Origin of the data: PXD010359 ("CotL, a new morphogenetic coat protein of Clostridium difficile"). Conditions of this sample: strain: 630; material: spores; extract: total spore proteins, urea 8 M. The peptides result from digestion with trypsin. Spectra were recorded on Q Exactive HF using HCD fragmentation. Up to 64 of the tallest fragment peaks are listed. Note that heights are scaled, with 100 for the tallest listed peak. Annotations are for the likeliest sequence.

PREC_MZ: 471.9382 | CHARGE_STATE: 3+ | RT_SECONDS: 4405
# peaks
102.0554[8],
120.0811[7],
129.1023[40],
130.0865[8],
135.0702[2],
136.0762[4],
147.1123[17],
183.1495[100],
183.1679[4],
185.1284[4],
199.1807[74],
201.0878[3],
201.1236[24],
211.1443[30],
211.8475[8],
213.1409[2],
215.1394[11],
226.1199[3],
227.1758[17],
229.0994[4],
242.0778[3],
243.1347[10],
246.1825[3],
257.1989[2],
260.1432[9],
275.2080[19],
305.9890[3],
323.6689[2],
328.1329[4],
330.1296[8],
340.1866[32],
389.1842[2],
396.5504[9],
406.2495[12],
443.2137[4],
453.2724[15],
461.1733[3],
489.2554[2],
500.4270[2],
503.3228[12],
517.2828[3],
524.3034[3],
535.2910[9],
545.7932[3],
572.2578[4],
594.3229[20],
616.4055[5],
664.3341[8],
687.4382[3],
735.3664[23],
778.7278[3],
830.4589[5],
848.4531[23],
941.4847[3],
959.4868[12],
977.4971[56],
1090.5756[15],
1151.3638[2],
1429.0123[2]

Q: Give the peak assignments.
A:
m/z 147.1123: y1+
m/z 275.2080: y2+
m/z 406.2495: y3+
m/z 535.2910: y4+
m/z 664.3341: y5+
m/z 735.3664: y6+
m/z 848.4531: y7+
m/z 977.4971: y8+
m/z 489.2554: y8++
m/z 1090.5756: y9+
m/z 545.7932: y9++
m/z 594.3229: y10++
m/z 396.5504: y10+++
m/z 227.1758: b2+
m/z 129.1023: y1-H2O+
m/z 130.0865: y1-NH3+
m/z 257.1989: y2-H2O+
m/z 517.2828: y4-H2O+
m/z 323.6689: y5-H2O++
m/z 959.4868: y8-H2O+
m/z 199.1807: a2+
m/z 183.1495: int LP-CO
m/z 185.1284: int IA
m/z 201.0878: int AE
m/z 211.1443: int LP
m/z 215.1394: int IE-CO
m/z 243.1347: int IE
m/z 260.1432: int MK
m/z 330.1296: int AEE
m/z 340.1866: int PIE
m/z 389.1842: int EMK
m/z 443.2137: int EIAE
m/z 453.2724: int LPIE
m/z 461.1733: int AEEM
m/z 102.0554: imm(E)

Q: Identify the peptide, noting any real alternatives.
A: ILPIEIAEEMKK 0.99